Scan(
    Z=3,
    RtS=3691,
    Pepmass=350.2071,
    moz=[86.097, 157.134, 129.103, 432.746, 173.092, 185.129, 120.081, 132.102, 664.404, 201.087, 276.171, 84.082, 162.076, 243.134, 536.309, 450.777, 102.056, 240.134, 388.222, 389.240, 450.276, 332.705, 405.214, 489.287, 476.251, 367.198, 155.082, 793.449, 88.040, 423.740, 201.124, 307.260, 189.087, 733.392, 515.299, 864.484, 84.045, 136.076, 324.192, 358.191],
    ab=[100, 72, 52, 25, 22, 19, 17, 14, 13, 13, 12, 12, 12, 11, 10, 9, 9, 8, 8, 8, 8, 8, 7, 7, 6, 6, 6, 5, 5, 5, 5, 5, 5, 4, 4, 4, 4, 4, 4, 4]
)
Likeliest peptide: ALAEKFKEL
Assignment confidence: 0.99
Mods: none
Mass error: +2.9 ppm
Explained intensity: 76%
Backbone bonds with an ion: 7 of 8
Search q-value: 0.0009
Measured neutral mass: 1047.599 Da
Interpreted peaks:
immonium E-H2O 84.045
immonium K-NH3 84.082
immonium L/I 86.097
immonium E 102.056
immonium F 120.081
y1 132.102
a2 157.134
internal AE-CO 173.092
b2 185.129
internal AE 201.087
y2-H2O 243.134
internal KF 276.171
y5-NH3++ 324.192
y5++ 332.705
b4-H2O 367.198
y6-H2O++ 388.222
y3 389.240
internal EKF 405.214
y7-H2O++ 423.740
y7++ 432.746
internal AEKF 476.251
y8++ 489.287
y4 536.309
y5 664.404
y6 793.449
y7 864.484

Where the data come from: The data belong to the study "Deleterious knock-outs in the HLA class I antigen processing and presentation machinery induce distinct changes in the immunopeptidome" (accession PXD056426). Organism(s): Homo sapiens. Experimental condition: strain: HAP1; material: cultured cells; extract: HLA class I immunopeptides (W6/32 immunoprecipitation). No protease was used to prepare these peptides. Measured on Q Exactive HF (HCD).